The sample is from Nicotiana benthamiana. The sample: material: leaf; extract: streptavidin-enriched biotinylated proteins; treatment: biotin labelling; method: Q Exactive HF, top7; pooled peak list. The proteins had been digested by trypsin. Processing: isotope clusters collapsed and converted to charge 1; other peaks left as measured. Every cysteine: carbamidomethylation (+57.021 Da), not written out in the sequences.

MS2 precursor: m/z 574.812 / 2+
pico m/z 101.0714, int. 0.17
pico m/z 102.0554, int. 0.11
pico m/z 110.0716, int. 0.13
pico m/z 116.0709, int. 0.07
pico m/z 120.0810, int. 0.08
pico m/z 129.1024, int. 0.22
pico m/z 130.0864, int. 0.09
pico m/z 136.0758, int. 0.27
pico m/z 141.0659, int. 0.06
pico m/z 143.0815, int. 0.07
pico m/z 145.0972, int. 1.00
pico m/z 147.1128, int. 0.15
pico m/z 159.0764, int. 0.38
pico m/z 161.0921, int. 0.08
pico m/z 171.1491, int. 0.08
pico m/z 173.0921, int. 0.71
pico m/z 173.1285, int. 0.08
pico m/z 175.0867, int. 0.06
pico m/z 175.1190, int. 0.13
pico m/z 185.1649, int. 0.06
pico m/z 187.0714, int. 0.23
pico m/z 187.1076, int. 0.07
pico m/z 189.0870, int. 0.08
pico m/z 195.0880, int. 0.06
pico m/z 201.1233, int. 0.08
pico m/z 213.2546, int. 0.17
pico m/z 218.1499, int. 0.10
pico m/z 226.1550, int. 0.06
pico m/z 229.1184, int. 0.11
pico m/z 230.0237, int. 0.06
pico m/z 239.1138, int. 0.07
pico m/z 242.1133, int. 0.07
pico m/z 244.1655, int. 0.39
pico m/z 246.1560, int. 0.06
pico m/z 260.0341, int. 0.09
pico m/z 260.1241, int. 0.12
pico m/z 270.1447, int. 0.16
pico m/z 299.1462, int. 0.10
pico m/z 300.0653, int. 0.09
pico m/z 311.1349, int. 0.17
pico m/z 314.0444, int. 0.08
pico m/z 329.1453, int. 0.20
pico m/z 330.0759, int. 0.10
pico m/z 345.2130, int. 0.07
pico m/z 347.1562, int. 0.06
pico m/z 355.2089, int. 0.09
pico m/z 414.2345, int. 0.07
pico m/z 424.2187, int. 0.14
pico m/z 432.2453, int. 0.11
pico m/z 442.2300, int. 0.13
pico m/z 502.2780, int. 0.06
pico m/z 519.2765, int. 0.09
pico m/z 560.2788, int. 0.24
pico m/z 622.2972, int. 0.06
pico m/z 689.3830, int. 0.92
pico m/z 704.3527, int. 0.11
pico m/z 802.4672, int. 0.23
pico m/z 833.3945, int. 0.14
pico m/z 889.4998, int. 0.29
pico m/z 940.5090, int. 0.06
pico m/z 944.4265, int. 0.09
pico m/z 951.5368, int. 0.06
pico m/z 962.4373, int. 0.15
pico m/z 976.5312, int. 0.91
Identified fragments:
* 129.1024 = y1-H2O
* 130.0864 = y1-NH3
* 141.0659 = int AS-H2O
* 145.0972 = a2
* 147.1128 = y1
* 159.0764 = int AS
* 161.0921 = int ST-CO
* 173.0921 = b2
* 173.1285 = int SI-CO
* 189.0870 = int ST
* 201.1233 = int SI
* 226.1550 = y2-H2O
* 242.1133 = b3-H2O
* 244.1655 = y2
* 260.1241 = b3
* 329.1453 = b4-H2O
* 345.2130 = y3
* 347.1562 = b4
* 414.2345 = y4-H2O
* 432.2453 = y4
* 442.2300 = b5-H2O
* 519.2765 = y5
* 689.3830 = y7
* 802.4672 = y8
* 889.4998 = y9
* 976.5312 = y10
Proposed peptide: TASSILGSSTPK - 0.99
Elemental formula: C48H85N13O19 | Share of listed intensity explained: 62% | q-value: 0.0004 | Measured neutral mass: 1147.609 Da | Stretches of unproven order: T1-A2, L6-G7